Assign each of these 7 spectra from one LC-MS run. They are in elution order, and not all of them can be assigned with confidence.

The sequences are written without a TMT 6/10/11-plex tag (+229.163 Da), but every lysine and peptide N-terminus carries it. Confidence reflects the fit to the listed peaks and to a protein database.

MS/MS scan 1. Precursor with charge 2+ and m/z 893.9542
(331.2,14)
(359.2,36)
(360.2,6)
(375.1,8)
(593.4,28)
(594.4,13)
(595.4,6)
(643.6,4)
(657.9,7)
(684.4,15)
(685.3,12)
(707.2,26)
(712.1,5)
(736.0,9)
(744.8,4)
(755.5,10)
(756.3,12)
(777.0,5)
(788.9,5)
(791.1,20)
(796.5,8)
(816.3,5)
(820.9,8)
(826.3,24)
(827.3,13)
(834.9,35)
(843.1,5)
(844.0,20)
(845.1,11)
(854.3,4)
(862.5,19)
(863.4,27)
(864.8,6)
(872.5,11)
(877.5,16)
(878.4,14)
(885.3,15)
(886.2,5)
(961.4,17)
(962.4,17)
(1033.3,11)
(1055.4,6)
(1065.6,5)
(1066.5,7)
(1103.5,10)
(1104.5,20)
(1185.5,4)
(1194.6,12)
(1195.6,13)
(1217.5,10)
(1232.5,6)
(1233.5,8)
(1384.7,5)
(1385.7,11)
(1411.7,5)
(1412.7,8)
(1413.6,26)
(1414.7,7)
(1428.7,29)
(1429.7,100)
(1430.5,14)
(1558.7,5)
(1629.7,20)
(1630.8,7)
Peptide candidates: none found

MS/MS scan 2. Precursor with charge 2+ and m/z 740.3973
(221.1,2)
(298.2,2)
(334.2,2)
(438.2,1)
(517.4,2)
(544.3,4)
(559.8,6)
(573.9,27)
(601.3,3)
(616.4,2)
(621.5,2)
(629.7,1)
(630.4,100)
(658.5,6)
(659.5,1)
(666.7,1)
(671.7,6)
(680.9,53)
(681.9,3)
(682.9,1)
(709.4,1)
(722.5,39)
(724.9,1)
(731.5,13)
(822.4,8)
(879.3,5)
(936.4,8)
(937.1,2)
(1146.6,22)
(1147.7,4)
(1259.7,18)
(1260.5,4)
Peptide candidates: {"GSYGDLGGPIITT": "99%"}
Annotation: 221.1 [y2]; 334.2 [y3]; 544.3 [y5]; 601.3 [y6]; 658.5 [y7]; 659.5 [y7 13C]; 731.5 [p-18^2]; 822.4 [b6]; 879.3 [b7]; 936.4 [b8]; 1146.6 [b10]; 1147.7 [b10 13C]; 1259.7 [b11]; 1260.5 [b11 13C]

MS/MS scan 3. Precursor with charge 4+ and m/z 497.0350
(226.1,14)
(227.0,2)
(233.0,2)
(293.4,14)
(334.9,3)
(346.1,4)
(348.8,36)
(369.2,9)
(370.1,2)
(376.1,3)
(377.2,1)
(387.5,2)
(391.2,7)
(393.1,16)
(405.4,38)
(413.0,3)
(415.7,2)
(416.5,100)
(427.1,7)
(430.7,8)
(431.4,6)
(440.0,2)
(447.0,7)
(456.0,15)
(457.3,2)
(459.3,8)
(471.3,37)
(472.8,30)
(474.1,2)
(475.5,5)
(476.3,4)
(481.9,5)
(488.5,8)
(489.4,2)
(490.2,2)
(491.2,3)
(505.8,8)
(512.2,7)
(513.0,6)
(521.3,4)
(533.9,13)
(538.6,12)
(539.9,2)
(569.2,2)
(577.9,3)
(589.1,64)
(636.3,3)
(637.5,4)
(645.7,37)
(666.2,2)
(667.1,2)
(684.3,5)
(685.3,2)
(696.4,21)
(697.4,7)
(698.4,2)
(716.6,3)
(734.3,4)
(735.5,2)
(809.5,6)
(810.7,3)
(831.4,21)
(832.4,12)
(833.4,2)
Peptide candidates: not identified

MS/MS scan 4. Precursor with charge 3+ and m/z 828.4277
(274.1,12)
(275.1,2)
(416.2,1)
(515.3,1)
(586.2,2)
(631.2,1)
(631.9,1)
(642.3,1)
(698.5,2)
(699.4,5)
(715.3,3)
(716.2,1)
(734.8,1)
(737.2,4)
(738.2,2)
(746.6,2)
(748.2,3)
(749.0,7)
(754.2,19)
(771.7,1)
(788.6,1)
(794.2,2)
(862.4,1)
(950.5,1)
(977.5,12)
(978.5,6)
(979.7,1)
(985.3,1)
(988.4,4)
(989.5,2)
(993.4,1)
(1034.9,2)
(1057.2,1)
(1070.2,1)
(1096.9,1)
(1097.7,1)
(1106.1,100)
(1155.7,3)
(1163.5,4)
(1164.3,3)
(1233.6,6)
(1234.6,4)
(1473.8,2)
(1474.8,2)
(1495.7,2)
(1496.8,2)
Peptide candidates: no peptide assigned

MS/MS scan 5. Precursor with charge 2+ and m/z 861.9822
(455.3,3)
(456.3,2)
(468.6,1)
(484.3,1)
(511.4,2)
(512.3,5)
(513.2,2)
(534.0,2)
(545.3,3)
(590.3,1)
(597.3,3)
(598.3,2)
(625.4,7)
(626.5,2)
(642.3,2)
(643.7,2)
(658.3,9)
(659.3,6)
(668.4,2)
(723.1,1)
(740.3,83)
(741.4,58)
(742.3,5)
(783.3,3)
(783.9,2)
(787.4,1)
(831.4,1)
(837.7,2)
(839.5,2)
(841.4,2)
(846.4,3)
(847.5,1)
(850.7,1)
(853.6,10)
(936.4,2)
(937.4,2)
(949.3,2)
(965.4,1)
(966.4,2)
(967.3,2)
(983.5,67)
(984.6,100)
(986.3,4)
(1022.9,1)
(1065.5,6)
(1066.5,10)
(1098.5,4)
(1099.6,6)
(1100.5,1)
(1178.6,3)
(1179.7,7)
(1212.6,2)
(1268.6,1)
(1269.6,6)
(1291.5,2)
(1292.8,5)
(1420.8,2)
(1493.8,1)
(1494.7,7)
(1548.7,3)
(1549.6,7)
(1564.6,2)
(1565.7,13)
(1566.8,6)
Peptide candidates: {"PQGLDPVEILQER": "99%"}
Annotation: 455.3 [b2]; 512.3 [b3]; 513.2 [b3 13C]; 545.3 [y4]; 625.4 [b4]; 626.5 [b4 13C]; 658.3 [y5]; 740.3 [b5]; 853.6 [p-17^2]; 936.4 [b7]; 966.4 [y8-17]; 967.3 [y8-17 13C]; 983.5 [y8]; 1065.5 [b8]; 1098.5 [y9]; 1178.6 [b9]; 1548.7 [b12]

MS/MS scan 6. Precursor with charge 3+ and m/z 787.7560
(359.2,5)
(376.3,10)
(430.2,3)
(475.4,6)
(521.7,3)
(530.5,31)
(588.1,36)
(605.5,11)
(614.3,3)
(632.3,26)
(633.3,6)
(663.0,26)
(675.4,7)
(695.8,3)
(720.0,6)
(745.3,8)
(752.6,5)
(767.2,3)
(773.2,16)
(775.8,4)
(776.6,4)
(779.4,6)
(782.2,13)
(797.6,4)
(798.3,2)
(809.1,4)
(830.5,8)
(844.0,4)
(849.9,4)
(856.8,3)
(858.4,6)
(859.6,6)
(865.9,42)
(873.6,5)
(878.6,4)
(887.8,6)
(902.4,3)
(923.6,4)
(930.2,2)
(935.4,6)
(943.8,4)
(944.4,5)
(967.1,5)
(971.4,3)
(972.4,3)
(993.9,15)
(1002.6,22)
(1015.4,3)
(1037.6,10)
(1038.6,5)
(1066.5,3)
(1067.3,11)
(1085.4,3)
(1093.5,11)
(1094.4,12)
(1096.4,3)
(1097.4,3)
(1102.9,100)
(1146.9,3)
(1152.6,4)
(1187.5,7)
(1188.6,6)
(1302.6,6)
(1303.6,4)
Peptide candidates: {"EASDIILTDDNFTSIVK + a sodium ion in place of a proton (+21.982 Da) (site open)": "90%"}
Annotation: 359.2 [b1]; 376.3 [y1]; 430.2 [b2]; 475.4 [y2]; 605.5 [b9^2]; 614.3 [b4-18]; 632.3 [b4]; 633.3 [b4 13C]; 663.0 [b10^2]; 675.4 [y4]; 695.8 [y10^2]; 720.0 [b11^2]; 745.3 [b5]; 752.6 [y11^2]; 776.6 [y5]; 782.2 [p-18^3]; 809.1 [y12^2]; 830.5 [a6]; 844.0 [b13^2]; 858.4 [b6]; 865.9 [y13^2]; 923.6 [y6]; 993.9 [b16^2]; 1037.6 [y7]; 1038.6 [y7 13C]; 1152.6 [y8]

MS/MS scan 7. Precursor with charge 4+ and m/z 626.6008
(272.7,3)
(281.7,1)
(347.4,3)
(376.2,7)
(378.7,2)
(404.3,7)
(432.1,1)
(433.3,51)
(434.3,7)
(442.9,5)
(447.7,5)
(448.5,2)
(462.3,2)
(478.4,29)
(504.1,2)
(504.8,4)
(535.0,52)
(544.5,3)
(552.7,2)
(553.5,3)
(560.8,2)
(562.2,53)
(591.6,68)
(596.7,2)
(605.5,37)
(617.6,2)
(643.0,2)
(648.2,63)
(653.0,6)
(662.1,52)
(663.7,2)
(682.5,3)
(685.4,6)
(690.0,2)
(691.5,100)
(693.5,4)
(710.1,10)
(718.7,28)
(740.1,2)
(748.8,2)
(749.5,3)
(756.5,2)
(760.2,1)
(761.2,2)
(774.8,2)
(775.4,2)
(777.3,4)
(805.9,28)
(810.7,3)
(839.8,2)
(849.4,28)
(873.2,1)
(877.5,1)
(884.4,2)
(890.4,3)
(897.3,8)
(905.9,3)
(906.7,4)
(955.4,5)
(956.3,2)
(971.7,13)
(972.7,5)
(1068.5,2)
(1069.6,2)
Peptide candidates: {"LQN(+0.98)GLQALLISDLSNMEGK": "95%"}
Annotation: 347.4 [y4^2]; 376.2 [y1]; 404.3 [y5^2]; 433.3 [y2]; 434.3 [y2 13C]; 447.7 [y6^2]; 478.4 [b7^2]; 535.0 [b8^2]; 562.2 [y3]; 591.6 [b9^2]; 605.5 [y9^2]; 648.2 [b10^2]; 662.1 [y10^2]; 691.5 [b11^2]; 693.5 [y4]; 718.7 [y11^2]; 805.9 [b13^2]; 849.4 [b14^2]; 955.4 [b7]; 956.3 [b7 13C]; 971.7 [b16^2]; 1068.5 [b8]; 1069.6 [b8 13C]

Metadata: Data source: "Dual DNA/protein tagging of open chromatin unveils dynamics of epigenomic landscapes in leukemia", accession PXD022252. Sample species: Homo sapiens. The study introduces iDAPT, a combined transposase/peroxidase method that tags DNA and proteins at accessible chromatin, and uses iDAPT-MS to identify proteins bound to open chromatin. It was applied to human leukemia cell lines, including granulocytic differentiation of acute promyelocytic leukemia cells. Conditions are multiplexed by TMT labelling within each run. Digestion protease: trypsin. How were the spectra acquired? On LTQ Orbitrap, using CID. Fragments were measured at unit resolution, so match them within 0.5 m/z.